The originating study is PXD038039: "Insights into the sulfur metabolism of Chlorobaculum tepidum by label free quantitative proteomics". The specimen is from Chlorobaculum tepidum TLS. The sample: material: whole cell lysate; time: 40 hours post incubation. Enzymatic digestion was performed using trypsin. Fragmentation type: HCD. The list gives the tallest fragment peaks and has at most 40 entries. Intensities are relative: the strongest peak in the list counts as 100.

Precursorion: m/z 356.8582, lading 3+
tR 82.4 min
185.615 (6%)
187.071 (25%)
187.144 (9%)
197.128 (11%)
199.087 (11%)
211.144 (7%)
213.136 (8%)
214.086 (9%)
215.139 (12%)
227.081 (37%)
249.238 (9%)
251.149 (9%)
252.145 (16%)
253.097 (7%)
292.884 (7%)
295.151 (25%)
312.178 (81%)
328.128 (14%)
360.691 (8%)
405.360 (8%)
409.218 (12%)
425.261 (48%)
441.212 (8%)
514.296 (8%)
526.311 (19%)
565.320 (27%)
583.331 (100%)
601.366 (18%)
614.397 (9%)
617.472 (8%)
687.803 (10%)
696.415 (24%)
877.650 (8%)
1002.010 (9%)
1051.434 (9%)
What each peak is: y2 +HR at 312.178, y3 +L at 425.261, y3²⁺ at 213.136, y4 +T at 526.311, y5 +G at 583.331, y6 +I at 696.415, y2-NH3 at 295.151, y5-H2O at 565.320, internal GE at 187.071, internal TL-CO at 187.144, internal TL-H2O at 197.128, internal TL at 215.139, internal LH at 251.149, internal GTLH at 409.218
Best candidate: WGEIGTLHR (confidence 0.99)
Elemental formula: C48H73N15O13; Precursor error: +1.4 ppm; Intensity explained: 65%; Backbone bonds with an ion: 5 of 8; Species: Chlorobaculum tepidum; Neutral mass: 1067.553 Da